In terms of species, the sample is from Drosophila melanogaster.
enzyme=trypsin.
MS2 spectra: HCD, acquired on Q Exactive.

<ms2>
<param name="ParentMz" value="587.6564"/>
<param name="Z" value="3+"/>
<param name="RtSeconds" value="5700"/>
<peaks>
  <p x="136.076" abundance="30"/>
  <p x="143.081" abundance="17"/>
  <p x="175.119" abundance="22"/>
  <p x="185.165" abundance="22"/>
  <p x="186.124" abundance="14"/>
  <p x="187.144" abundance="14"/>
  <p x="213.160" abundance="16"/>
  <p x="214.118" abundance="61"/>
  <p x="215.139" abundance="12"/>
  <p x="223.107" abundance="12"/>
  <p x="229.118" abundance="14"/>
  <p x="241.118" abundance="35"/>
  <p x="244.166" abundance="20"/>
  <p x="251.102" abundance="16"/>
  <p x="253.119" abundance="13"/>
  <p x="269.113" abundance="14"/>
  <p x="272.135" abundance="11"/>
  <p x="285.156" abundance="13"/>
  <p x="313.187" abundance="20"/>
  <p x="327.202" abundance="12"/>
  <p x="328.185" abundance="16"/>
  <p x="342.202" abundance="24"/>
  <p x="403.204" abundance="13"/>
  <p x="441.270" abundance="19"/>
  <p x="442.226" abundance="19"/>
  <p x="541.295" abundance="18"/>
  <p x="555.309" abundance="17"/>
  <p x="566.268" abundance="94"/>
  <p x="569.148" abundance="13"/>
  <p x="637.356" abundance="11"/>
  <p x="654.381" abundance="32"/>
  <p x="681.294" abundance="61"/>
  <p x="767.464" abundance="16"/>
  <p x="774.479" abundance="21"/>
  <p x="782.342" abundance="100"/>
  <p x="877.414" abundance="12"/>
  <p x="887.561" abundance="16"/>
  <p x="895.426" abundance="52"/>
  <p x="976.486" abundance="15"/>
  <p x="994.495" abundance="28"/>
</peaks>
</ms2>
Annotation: 782.342 [y6], 566.268 [y4], 681.294 [y5], 214.118 [b2], 895.426 [y7], 654.381 [b6], 136.076 [imm Y], 994.495 [y8], 342.202 [internal-LDL], 175.119 [y1], 185.165 [internal-VL-CO], 313.187 [b3], 442.226 [internal-NVLD], 441.270 [internal-VLDL], 541.295 [b5], 213.160 [internal-VL], 767.464 [b7], 328.185 [internal-VLD], 976.486 [y8-H2O], 229.118 [internal-LD], 186.124 [a2], 187.144 [internal-LT-CO], 403.204 [y3], 877.414 [y7-H2O], 215.139 [internal-LT], 327.202 [internal-NVL], 637.356 [b6-NH3], 272.135 [y2-NH3]
Peptide call: VNVLDLIVLTDYNNR, probability 0.99
PTMs: none; Chemical formula: C78H129N21O25; Theoretical neutral mass: 1759.9468 Da; Explained intensity: 79%; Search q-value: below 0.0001; Protein: Protein piwi (piwi, Q9VKM1); Observed mass: 1759.947 Da; Stretches of unproven order: V1-N2, L4-D5